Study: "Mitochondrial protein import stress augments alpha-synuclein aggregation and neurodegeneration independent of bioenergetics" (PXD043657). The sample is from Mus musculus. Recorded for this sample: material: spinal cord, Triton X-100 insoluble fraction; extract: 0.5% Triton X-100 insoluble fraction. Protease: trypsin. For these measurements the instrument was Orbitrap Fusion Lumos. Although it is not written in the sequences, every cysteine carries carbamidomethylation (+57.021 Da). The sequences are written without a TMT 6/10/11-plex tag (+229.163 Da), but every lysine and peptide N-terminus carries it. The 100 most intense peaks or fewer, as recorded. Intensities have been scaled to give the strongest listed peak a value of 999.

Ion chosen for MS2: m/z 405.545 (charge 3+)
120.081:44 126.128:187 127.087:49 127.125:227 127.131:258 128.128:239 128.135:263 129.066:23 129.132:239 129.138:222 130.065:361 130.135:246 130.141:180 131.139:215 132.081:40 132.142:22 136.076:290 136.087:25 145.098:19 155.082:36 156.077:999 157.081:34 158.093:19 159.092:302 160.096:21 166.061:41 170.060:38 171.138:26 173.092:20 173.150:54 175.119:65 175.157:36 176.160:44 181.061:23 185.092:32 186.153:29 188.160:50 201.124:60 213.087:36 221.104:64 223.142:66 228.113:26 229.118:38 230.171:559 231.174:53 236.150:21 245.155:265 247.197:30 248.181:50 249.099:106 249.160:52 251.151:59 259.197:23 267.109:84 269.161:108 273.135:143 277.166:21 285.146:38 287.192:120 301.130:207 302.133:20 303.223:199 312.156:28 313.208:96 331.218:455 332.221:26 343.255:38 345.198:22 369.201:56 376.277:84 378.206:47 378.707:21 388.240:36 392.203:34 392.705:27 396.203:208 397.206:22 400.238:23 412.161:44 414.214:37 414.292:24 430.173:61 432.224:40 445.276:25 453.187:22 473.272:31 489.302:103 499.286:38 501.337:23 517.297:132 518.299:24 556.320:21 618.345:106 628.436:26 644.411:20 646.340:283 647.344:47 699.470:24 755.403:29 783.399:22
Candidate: TWEHYIH [99%]
Chemical formula: C55[13C]4H80N13[15N]O14; Calculated mass: 1213.6083 Da; Share of listed intensity explained: 71%; Bond coverage: 6 of 6; Neutral mass: 1213.613 Da
Fragment annotation: 126.128 [reporter ion] | 127.125 [reporter ion] | 127.131 [reporter ion] | 128.128 [reporter ion] | 128.135 [reporter ion] | 129.132 [reporter ion] | 129.138 [reporter ion] | 130.135 [reporter ion] | 130.141 [reporter ion] | 131.139 [reporter ion] | 132.142 [reporter ion isotope] | 136.076 [immonium Y] | 156.077 [y1] | 157.081 [y1 isotope] | 159.092 [immonium W] | 160.096 [immonium W isotope] | 230.171 [intact tag] | 231.174 [intact tag isotope] | 249.099 [internal-EH-H2O] | 251.151 [y2-H2O] | 267.109 [internal-EH] | 269.161 [y2] | 273.135 [internal-HY-CO] | 285.146 [y4^2] | 301.130 [internal-HY] | 302.133 [internal-HY isotope] | 303.223 [a1] | 331.218 [b1] | 332.221 [b1 isotope] | 392.203 [b4^2] | 392.705 [b4^2 isotope] | 412.161 [internal-EHY-H2O] | 414.214 [y3-H2O] | 430.173 [internal-EHY] | 432.224 [y3] | 453.187 [internal-WEH] | 489.302 [a2] | 499.286 [b2-H2O] | 517.297 [b2] | 518.299 [b2 isotope] | 618.345 [a3] | 646.340 [b3] | 647.344 [b3 isotope] | 755.403 [a4] | 783.399 [b4]